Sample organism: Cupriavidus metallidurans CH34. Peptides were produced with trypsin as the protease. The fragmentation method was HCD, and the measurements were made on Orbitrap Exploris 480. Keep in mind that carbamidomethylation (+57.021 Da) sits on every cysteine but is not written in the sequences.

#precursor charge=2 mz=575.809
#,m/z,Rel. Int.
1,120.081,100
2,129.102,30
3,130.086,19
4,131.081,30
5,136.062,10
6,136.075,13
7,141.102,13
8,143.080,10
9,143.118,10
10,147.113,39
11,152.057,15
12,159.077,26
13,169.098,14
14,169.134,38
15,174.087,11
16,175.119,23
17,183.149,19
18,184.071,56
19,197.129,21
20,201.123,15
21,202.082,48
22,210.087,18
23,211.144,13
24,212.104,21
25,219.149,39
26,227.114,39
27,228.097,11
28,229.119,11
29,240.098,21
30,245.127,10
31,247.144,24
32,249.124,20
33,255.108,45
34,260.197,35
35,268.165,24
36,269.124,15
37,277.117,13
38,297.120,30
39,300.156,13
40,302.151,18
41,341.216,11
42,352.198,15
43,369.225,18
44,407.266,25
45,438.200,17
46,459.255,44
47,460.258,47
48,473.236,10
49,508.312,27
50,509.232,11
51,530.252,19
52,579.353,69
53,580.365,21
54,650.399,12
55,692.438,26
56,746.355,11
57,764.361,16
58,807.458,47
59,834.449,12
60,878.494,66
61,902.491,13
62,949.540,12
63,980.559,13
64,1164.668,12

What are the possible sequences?
GGSAADLATFIK, probability 99%

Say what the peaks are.
Imm-F (120.08), y_1-H2O (129.10), y_1-NH3 (130.09), SA-CO internal (131.08), AA internal (143.08), y_1 (147.11), SA internal (159.08), a_3 (174.09), b_3-H2O (184.07), DL-CO internal (201.12), b_3 (202.08), DL internal (229.12), TF internal (249.12), b_4-H2O (255.11), y_2 (260.20), ADL internal (300.16), y_3 (407.27), y_4 (508.31), y_5 (579.35), y_6 (692.44), y_7 (807.46), y_8 (878.49), y_9 (949.54)